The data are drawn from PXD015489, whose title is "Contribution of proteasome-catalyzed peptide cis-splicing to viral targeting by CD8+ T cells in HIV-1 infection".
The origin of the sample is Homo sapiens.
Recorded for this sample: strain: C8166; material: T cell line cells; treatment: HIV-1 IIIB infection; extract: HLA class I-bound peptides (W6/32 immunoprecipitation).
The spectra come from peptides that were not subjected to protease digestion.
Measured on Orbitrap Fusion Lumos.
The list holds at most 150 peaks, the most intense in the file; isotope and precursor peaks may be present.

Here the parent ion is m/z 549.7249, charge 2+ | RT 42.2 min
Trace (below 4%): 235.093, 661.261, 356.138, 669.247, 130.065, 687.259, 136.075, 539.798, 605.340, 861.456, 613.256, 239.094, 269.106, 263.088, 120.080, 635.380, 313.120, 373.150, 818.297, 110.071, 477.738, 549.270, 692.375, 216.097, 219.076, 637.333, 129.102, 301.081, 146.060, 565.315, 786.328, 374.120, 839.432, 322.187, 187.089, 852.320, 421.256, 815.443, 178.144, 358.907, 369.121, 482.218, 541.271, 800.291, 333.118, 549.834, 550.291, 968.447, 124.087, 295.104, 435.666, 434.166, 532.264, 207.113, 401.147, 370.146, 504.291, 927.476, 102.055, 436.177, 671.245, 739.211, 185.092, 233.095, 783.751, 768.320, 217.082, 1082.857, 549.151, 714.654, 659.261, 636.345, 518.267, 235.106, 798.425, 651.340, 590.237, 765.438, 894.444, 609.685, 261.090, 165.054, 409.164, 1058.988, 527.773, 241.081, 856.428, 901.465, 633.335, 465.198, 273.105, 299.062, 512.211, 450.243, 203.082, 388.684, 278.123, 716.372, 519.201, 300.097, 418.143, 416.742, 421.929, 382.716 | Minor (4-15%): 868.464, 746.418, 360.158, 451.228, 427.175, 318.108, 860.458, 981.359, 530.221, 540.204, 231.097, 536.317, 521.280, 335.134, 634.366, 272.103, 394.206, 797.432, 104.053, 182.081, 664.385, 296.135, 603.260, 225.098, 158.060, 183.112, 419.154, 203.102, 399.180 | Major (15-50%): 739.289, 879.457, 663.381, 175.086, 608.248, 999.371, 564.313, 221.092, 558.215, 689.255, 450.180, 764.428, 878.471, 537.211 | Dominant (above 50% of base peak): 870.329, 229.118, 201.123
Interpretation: VEMMASHMY
Reliability: secure
Alternatives: none
Share of listed intensity explained: 45%
Bond coverage: 8 of 8
Residues the ladder does not order: none
Interpreted peaks: 182.081 = y1, 313.120 = y2, 450.180 = y3, 537.211 = y4, 269.106 = y4++, 608.248 = y5, 739.289 = y6, 370.146 = y6++, 870.329 = y7, 435.666 = y7++, 999.371 = y8, 229.118 = b2, 360.158 = b3, 786.328 = b7, 519.201 = y4-H2O, 590.237 = y5-H2O, 852.320 = y7-H2O, 981.359 = y8-H2O, 768.320 = b7-H2O, 201.123 = a2, 225.098 = SH internal, 233.095 = EM-CO internal, 235.093 = MM-CO internal, 261.090 = EM internal, 263.088 = MM internal, 278.123 = ASH-H2O internal, 296.135 = ASH internal, 356.138 = SHM internal, 427.175 = MASH internal, 102.055 = imm E, 104.053 = imm M, 110.071 = imm H, 136.075 = imm Y